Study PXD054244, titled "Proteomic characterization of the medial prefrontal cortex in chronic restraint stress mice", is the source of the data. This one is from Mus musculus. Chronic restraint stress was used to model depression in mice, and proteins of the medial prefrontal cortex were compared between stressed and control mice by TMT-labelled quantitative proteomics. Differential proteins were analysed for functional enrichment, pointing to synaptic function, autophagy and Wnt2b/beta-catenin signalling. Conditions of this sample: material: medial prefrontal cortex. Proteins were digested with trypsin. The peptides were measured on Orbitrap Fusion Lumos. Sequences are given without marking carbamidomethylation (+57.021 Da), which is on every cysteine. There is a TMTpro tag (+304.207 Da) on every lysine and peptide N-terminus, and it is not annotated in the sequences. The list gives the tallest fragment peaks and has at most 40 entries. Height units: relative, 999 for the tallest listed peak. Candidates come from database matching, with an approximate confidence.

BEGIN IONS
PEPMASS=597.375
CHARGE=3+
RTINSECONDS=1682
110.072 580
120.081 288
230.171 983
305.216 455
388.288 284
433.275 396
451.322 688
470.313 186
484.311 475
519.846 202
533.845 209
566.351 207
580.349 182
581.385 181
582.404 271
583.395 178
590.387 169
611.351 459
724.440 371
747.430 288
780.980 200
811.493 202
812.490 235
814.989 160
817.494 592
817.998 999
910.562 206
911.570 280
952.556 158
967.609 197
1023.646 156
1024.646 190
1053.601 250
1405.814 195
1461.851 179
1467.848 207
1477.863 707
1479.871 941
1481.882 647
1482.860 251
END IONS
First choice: KTEVLCK [99%]
Modified residues: only the fixed ones
Elemental formula: C61[13C]21H143N13[15N]6O21S
Theoretical neutral mass: 1789.0953 Da
Share of listed intensity explained: 26%
From protein: Carnitine O-palmitoyltransferase 2, mitochondrial (Cpt2, P52825)
Protein's organism: Mus musculus
Neutral mass: 1789.103 Da
What each peak is: 305.216: cleaved tag; 451.322: y1; 484.311: b3(2+); 533.845: b4(2+); 581.385: b5-H2O(2+); 590.387: b5(2+); 611.351: y2; 724.440: y3; 952.556: y5; 967.609: b3; 1053.601: y6